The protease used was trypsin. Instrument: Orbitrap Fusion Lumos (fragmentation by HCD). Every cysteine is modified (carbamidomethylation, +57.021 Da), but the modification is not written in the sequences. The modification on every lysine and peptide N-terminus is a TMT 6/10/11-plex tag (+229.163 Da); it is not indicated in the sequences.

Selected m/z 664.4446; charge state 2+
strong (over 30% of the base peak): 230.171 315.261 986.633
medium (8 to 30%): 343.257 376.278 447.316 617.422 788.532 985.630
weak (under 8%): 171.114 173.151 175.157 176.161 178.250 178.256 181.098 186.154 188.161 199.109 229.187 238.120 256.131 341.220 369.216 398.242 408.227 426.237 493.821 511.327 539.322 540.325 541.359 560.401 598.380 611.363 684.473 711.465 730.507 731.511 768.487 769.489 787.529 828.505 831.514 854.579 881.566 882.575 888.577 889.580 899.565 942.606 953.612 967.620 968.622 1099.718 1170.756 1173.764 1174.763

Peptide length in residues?
9 residues in total.

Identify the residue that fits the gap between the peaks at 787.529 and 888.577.
Observed difference: 101.048. Matching residue: threonine (T). Residue mass: 101.048.

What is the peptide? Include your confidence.
IPTGIGLAK
ID confidence: firm, 99%

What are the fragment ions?
230.17,whole tag
315.26,a1
343.26,b1
985.63,y8
617.42,y4
376.28,y1
447.32,y2
787.53,y6
256.13,int(PTG)
238.12,int(PTG-H2O)
341.22,int(GIGL)
560.40,y3
888.58,y7
730.51,y5
598.38,b4
426.24,int(PTGIG)
369.22,int(PTGI)
967.62,y8-H2O
539.32,int(PTGIGL)
711.47,b5
768.49,b6
541.36,b3
881.57,b7

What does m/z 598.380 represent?
m/z 598.380 represents b4, namely the first 4 residues (IPTG), charge 1+.

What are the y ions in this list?
y1, y2, y3, y4, y5, y6, y7 and y8.

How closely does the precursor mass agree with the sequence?
Calculated m/z 664.4393 implies an error of +8.0 ppm.

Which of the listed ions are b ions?
b1, b3, b4, b5, b6 and b7.